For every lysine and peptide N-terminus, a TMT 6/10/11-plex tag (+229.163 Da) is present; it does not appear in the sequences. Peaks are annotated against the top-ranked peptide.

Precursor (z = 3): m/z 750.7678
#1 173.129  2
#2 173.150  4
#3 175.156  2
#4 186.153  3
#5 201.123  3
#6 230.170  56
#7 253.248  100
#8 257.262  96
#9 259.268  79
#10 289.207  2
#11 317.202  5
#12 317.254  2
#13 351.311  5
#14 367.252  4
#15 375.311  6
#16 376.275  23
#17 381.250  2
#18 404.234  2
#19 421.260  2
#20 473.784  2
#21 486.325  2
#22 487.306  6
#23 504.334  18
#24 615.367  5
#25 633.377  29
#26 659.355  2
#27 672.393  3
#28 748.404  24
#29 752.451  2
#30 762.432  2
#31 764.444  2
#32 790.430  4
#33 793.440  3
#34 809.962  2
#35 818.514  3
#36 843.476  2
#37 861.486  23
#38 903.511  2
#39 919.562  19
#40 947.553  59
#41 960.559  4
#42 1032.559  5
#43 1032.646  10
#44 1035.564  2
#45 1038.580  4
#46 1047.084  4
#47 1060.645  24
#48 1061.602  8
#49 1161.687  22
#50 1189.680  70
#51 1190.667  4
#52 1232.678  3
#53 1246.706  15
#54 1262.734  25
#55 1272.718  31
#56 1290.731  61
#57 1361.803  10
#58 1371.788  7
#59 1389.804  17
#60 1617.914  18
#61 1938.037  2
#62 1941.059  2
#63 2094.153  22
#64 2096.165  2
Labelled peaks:
ion	m/z
int. TV-CO	173.13
int. TV	201.12
tag ion	230.17
a1	289.21
b1	317.20
y1	376.28
b3++	381.25
b2	404.23
y2-H2O	486.33
y2-NH3	487.31
y2	504.33
y3-H2O	615.37
y3	633.38
y4	748.40
b4	818.51
y5-H2O	843.48
y5	861.49
a5	919.56
b5	947.55
y6	960.56
a6	1032.65
b6	1060.65
y7	1061.60
a7	1161.69
b7	1189.68
a8	1262.73
b8-H2O	1272.72
b8	1290.73
a9	1361.80
b9-H2O	1371.79
b9	1389.80
b11	1617.91
Assignment: SSKGELETVLDEQK (very strong)
Elemental formula: C89[13C]12H171N20[15N]3O33; Calculated monoisotopic mass: 2249.2723 Da; Matched intensity: 60%; Backbone bonds with an ion: 13 of 13; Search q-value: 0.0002; Protein match: p54 protein (p54, O49927); Protein's organism: Pisum sativum; Neutral mass: 2249.282 Da; Residues whose order the peaks leave open: none

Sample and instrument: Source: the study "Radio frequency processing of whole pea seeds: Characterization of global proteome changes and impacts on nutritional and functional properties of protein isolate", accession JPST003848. Sample from Lathyrus oleraceus subsp. oleraceus. Conditions of this sample: material: seed protein isolate. Protease: trypsin. Run on Q Exactive.